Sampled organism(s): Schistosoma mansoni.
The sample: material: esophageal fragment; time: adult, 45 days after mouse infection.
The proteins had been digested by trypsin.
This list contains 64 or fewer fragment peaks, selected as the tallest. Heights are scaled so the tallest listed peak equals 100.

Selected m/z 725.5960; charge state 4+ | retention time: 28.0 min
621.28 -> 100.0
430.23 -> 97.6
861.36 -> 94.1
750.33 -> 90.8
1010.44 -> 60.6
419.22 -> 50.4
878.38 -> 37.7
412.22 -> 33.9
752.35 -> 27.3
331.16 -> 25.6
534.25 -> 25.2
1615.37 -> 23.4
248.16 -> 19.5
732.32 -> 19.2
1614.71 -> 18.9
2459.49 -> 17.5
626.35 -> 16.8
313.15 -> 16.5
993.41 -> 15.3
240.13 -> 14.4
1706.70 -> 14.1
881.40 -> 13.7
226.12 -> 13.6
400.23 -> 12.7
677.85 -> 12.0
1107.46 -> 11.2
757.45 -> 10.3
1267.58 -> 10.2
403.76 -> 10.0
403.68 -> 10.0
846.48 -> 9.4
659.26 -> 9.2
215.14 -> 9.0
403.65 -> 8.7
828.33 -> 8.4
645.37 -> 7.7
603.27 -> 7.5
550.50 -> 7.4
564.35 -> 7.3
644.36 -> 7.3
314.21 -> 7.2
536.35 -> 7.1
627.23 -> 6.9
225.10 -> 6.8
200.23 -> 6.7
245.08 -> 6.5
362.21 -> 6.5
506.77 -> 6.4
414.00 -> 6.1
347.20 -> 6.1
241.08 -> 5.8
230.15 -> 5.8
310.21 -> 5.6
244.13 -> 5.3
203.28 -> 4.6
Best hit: SDKVITIVHSNPKDEENDQESDGNTK, 0.99
Modified residues: none | Elemental formula: C118H191N35O50 | Precursor error: +2.4 ppm | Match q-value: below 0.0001 | Neutral mass: 2898.355 Da | Residues whose order the peaks leave open: S1-K3, I5-T6, V8-E16, T25-K26
Identified fragments:
* 215.14 = int(IT)
* 225.10 = int(HS)
* 230.15 = y2-H2O
* 244.13 = int(DK)
* 245.08 = int(DE)
* 248.16 = y2
* 313.15 = b3-H2O
* 314.21 = int(VIT)
* 331.16 = b3
* 362.21 = y3
* 412.22 = b4-H2O
* 419.22 = y4
* 430.23 = b4
* 534.25 = y5
* 603.27 = y6-H2O
* 621.28 = y6
* 626.35 = b6-H2O
* 644.36 = b6
* 732.32 = y7-H2O
* 750.33 = y7
* 757.45 = b7
* 861.36 = y8-NH3
* 878.38 = y8
* 993.41 = y9
* 1107.46 = y10
Likely co-fragmented peptide: LAEKEEEFEATR (2+), giving y3 347.20, y6 752.35, y7 881.40, y8 1010.44, y10 1267.58